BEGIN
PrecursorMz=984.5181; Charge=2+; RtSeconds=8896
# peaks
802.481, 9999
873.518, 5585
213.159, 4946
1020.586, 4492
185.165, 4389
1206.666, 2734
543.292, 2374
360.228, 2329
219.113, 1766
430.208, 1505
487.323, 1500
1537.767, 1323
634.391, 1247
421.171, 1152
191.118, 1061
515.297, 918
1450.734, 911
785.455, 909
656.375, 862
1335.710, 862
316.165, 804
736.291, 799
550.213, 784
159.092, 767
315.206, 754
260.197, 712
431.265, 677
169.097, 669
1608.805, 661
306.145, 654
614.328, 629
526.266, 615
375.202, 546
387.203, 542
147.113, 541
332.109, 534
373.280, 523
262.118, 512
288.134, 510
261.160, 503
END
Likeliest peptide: VIFASDEWFAPAFNLLK [0.99]
PTMs: none | Cleavages seen: 14 of 16 | From protein: Allantoate amidinohydrolase (allc, A0A8C4F4K5) | Protein's organism: Dicentrarchus labrax | Precursor neutral mass: 1967.022 Da
Fragment assignments: 147.11 (y1) | 159.09 (imm W) | 169.10 (int. AP) | 185.17 (a2) | 191.12 (int. FA-CO) | 213.16 (b2) | 219.11 (int. FA) | 260.20 (y2) | 261.16 (int. IF) | 262.12 (int. FN) | 288.13 (int. FAS-H2O) | 306.15 (int. FAS) | 316.17 (int. FAP) | 332.11 (int. SDE) | 360.23 (b3) | 373.28 (y3) | 375.20 (int. FNL) | 387.20 (int. FAPA) | 421.17 (int. FASD) | 430.21 (int. PAFN) | 431.27 (b4) | 487.32 (y4) | 543.29 (int. PAFNL) | 634.39 (y5) | 656.38 (int. PAFNLL) | 785.46 (y7-NH3) | 802.48 (y7) | 873.52 (y8) | 1020.59 (y9) | 1206.67 (y10) | 1335.71 (y11) | 1450.73 (y12) | 1537.77 (y13) | 1608.81 (y14)

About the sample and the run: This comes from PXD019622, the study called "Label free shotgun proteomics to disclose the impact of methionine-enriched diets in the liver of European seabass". The material is from Dicentrarchus labrax. The sample: material: liver; time: 85 days of feeding. Protein digestion was performed with trypsin. The instrument used was Q Exactive.